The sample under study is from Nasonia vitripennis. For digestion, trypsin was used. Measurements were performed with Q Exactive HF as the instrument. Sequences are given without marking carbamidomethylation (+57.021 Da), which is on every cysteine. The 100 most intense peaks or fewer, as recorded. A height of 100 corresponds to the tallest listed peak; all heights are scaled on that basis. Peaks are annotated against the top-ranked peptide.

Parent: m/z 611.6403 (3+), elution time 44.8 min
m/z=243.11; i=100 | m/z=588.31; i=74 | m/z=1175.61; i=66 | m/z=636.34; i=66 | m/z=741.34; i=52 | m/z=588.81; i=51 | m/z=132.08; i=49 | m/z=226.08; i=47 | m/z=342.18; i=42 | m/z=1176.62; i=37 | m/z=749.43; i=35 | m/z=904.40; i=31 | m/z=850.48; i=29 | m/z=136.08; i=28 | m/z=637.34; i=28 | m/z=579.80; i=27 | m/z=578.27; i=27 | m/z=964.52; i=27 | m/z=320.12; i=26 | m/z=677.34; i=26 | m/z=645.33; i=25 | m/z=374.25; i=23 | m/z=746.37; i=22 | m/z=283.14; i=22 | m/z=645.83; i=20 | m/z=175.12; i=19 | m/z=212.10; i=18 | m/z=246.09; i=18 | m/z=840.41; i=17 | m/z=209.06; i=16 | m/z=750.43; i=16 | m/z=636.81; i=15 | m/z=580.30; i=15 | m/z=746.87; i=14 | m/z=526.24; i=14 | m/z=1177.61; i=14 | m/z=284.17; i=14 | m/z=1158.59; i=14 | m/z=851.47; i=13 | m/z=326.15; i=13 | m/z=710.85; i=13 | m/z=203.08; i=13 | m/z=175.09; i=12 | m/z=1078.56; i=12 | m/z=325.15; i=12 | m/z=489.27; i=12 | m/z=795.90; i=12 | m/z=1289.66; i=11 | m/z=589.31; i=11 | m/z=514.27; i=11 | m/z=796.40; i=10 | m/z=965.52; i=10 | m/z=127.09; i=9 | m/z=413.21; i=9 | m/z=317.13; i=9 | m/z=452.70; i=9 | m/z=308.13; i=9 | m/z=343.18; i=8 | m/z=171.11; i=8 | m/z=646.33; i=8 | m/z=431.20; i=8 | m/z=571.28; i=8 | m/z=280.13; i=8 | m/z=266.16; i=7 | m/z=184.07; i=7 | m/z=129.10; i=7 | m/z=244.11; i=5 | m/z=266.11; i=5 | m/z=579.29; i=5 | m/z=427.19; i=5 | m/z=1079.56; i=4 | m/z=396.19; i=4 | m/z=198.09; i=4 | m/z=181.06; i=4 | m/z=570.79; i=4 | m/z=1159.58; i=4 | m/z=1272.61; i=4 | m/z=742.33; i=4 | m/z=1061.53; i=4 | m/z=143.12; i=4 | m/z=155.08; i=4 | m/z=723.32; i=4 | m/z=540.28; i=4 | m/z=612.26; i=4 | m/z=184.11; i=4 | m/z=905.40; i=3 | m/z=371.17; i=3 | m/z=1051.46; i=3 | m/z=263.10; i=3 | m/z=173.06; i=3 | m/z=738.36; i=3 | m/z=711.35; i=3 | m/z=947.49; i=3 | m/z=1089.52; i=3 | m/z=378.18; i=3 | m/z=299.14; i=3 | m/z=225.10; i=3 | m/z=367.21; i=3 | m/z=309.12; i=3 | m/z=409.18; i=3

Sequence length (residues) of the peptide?
It has 16 residues.

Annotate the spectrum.
internal VA-CO: 143.12
internal VA: 171.11
internal AM-CO: 175.09
y1: 175.12
internal NP-CO: 184.11
internal AM: 203.08
internal NP: 212.10
b2-H2O: 225.10
b2-NH3: 226.08
b2: 243.11
b2 13C: 244.11
internal MN: 246.09
internal FD: 263.10
internal AMN: 317.13
b3-NH3: 325.15
internal NPN: 326.15
b3: 342.18
b3 13C: 343.18
y3: 374.25
b4-NH3: 396.19
b4: 413.21
internal PNNT: 427.19
y4: 489.27
internal PNNTI: 540.28
y10-NH3^2: 579.80
y10-NH3^2 13C: 580.30
y10^2: 588.31
y10^2 13C: 588.81
y10^2 13C2: 589.31
y5: 636.34
y11-NH3^2: 636.81
y11^2: 645.33
y11^2 13C: 645.83
y11^2 13C2: 646.33
y12^2: 710.85
y13^2: 746.37
y13^2 13C: 746.87
y6: 749.43
y6 13C: 750.43
y14^2: 795.90
y14^2 13C: 796.40
y7: 850.48
y7 13C: 851.47
y8-NH3: 947.49
y8: 964.52
y8 13C: 965.52
y9-NH3: 1061.53
y9: 1078.56
y9 13C: 1079.56
y10-NH3: 1158.59
y10: 1175.61
y10 13C: 1176.62
y10 13C2: 1177.61
y11: 1289.66

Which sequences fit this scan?
NQVAMNPNNTIFDAKR 0.99
Likely also present: GDFYYFM[+15.9949]HK [z=2] - b2 173.06, y2 284.17, b3 320.12, y3 431.20, y4 578.27, y5 741.34, y6 904.40